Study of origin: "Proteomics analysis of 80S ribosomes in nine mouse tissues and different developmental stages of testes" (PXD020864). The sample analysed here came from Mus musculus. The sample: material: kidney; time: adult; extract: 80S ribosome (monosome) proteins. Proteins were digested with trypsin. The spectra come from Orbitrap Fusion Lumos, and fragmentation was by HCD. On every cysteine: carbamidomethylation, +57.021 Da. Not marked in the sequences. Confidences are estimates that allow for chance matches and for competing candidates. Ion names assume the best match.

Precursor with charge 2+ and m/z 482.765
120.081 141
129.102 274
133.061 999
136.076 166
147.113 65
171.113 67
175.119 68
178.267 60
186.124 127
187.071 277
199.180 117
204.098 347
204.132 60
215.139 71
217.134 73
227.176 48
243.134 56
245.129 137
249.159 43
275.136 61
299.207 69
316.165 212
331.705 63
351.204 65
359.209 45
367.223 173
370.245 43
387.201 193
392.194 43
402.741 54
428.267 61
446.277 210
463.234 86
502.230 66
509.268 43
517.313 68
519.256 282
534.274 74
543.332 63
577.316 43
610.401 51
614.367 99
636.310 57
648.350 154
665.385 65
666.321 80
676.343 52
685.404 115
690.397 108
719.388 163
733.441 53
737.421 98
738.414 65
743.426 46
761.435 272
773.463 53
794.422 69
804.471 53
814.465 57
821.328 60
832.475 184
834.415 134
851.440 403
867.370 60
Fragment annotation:
mz,ion
133.06,y1
204.10,y2
275.14,y3
519.26,y5
666.32,y6
794.42,y7
851.44,y8
171.11,b2
299.21,b3
446.28,b4
543.33,b5
690.40,b6
761.44,b7
832.48,b8
187.07,y2-NH3
502.23,y5-NH3
834.42,y8-NH3
428.27,b4-H2O
743.43,b7-H2O
814.47,b8-H2O
733.44,a7
804.47,a8
186.12,internal GK
217.13,internal FP-CO
245.13,internal FP
316.17,internal PFA
387.20,internal PFAA
392.19,internal FPF
463.23,internal FPFA
120.08,immonium F
Putative IDs:
- IGKFPFAAN [secure]
Molecular formula: C47H69N11O11
Explained intensity: 64%
Bonds covered: 8 of 8
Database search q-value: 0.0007
Protein match: Dihydrolipoyl dehydrogenase, mitochondrial (Dld, O08749)
Residues: 418-426
Organism: Mus musculus
Stretches of unproven order: none